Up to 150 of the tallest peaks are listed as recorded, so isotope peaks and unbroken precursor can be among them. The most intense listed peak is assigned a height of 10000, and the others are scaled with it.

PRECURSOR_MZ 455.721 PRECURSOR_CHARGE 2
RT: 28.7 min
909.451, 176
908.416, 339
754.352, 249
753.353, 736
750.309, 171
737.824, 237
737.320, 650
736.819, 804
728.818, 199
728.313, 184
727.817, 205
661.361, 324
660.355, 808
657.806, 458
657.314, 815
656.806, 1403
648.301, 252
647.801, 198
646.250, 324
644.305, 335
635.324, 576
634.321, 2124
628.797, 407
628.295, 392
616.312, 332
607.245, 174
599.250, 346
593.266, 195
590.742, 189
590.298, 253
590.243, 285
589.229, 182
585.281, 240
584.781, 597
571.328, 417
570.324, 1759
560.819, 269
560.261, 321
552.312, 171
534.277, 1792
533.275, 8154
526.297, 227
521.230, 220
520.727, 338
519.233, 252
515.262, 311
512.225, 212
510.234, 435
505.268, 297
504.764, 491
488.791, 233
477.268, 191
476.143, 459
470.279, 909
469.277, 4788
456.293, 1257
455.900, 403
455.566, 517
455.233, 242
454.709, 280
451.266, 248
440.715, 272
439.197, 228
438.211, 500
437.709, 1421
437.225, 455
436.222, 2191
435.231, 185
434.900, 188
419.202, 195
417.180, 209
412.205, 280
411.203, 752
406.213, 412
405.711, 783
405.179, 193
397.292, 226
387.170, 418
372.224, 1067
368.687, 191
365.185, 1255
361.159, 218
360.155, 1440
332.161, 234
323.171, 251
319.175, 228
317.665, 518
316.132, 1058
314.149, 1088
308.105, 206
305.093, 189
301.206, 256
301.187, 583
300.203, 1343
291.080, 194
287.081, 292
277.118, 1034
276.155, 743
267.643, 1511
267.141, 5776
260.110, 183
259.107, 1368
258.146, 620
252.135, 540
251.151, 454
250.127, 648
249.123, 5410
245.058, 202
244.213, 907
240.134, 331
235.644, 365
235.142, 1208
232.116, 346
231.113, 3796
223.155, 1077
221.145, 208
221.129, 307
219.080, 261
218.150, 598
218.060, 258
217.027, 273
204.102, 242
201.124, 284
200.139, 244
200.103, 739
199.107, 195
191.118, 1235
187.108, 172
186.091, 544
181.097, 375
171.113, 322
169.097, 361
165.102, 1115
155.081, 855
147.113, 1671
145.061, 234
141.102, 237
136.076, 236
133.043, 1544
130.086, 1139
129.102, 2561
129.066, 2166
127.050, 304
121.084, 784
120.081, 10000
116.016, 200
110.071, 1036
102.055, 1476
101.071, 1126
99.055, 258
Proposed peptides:
  EFTPAM[+15.9949]AK, probability 0.99
PTMs: oxidation on M6; Chemical formula: C40H63N9O13S; Monoisotopic mass: 909.4266 Da; Explained intensity: 57%; Cleavages seen: 6 of 7; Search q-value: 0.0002; Source protein: pyruvate dehydrogenase (NADP(+)) (EHI_051060, C4LTX6); Residues: 364-371; Measured neutral mass: 909.427 Da; Residues whose order the peaks leave open: E1-F2
What each peak is: F immonium (120.081), y_5 (533.275), y_5++ (267.141), a_2 (249.123), y_5-CH4SO (469.277), y_1-H2O (129.102), y_4 (436.222), y_6 (634.321), y_5 isotope (534.277), y_6-CH4SO (570.324), y_1 (147.113), y_5++ isotope (267.643), a_1 (102.055), b_3-H2O (360.155), b_2-H2O (259.107), y_3 (365.185), y_5-CH4SO++ (235.142), y_1-NH3 (130.086), y_4-CH4SO (372.224), internal-PAM[+15.9949] (316.132), b_2 (277.118), y_5-CH4SO isotope (470.279), F immonium isotope (121.084), a_2 isotope (250.127), y_2 (218.150), y_3-CH4SO (301.187), y_6 isotope (635.324), y_6++ (317.665), y_4 isotope (437.225), internal-PAM[+15.9949]A (387.170), y_6-CH4SO isotope (571.328), internal-TP-H2O (181.097), y_5-CH4SO++ isotope (235.644), internal-PA (169.097), y_6-H2O (616.312), internal-TP-CO (171.113), y_2-NH3 (201.124), internal-AM[+15.9949] (219.080), y_2-H2O (200.139), internal-PA-CO (141.102), b_3-H2O isotope (361.159), internal-TPAM[+15.9949] (417.180), internal-TP (199.107), b_2-H2O isotope (260.110)

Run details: The sample is from Entamoeba histolytica HM-1:IMSS. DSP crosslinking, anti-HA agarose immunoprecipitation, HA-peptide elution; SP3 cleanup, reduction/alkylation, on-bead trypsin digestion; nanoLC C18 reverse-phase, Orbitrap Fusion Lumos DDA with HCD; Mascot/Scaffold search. Experimental condition: strain: HM-1:IMSS; material: trophozoites; genotype: empty vector (pEhEx-HA mock); treatment: DSP crosslinking; medium: BIS medium; extract: anti-HA co-immunoprecipitation eluate. Digestion protease: trypsin. Run on Orbitrap Fusion Lumos.